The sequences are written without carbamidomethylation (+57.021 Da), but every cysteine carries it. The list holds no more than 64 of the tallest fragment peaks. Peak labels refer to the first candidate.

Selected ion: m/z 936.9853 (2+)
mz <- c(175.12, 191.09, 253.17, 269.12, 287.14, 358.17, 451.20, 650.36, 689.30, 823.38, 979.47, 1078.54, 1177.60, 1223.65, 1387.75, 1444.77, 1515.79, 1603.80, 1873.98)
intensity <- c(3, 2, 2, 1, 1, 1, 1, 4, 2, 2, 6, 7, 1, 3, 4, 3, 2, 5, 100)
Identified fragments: 1078.54 y11, 979.47 y10, 1387.75 y14, 1444.77 y15, 1515.79 y16, 823.38 y8, 269.12 b3-H2O, 1177.60 y12, 358.17 b4, 287.14 b3
Interpretation: GTQAAGPLVVGVDSSTQSAK, probability 90%
Modifications: none | Error: -1.5 ppm | Explained intensity: 19% | From protein: Xylulose kinase (xylB1, A0ABY3YUZ0) | Protein positions: 2-21 | Taxon: Streptomyces rimosus | Precursor neutral mass: 1871.956 Da | Residues the ladder does not order: G1-Q3, P7-L8, G11-V12, D13-K20

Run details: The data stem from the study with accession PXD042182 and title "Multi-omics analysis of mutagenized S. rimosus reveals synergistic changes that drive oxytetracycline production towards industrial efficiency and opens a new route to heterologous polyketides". The analysed material came from Streptomyces rimosus subsp. rimosus. Experimental condition: material: cells. Protease for the digest: trypsin. The peptides were measured on Q Exactive HF. Processing: isotope clusters collapsed and converted to charge 1; other peaks left as measured.